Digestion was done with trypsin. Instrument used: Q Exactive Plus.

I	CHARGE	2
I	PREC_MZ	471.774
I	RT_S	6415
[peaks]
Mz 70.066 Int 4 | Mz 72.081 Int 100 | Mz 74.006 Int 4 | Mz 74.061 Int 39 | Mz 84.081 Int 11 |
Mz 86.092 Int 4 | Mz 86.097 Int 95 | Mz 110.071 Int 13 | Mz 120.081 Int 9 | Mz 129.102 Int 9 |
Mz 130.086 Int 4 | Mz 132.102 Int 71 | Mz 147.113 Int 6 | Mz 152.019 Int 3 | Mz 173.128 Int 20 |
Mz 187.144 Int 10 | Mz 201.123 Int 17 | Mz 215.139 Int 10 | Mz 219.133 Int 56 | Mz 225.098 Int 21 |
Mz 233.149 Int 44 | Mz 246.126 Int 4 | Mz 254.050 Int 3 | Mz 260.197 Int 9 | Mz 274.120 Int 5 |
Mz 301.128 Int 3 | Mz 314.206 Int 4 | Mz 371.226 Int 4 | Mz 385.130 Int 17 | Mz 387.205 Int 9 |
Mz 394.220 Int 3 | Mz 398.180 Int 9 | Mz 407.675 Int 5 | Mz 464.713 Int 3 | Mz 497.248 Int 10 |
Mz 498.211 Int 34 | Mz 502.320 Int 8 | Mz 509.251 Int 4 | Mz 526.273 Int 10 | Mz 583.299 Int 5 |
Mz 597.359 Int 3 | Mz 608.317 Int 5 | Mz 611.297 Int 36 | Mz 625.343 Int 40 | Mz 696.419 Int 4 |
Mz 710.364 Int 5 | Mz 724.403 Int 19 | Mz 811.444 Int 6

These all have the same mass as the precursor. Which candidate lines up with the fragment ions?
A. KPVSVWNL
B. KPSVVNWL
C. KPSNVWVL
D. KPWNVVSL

Which one? D, KPWNVVSL. Totals of matched b and y ions: 2 for A, 2 for B, 2 for C and 6 for D.

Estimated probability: 95%
Annotated peaks:
ion	m/z
y1 +L	132.10
y2 +S	219.13
b4	526.27
b5 +V	625.34
b6 +V	724.40
b7 +S	811.44
y2-H2O	201.12
b3-H2O	394.22
b4-NH3	509.25
b5-NH3	608.32
a6	696.42
internal WN	301.13
internal PWN	398.18
internal PWNV	497.25
imm(P)	70.07
imm(V)	72.08
imm(K-NH3)	84.08
imm(L/I)	86.10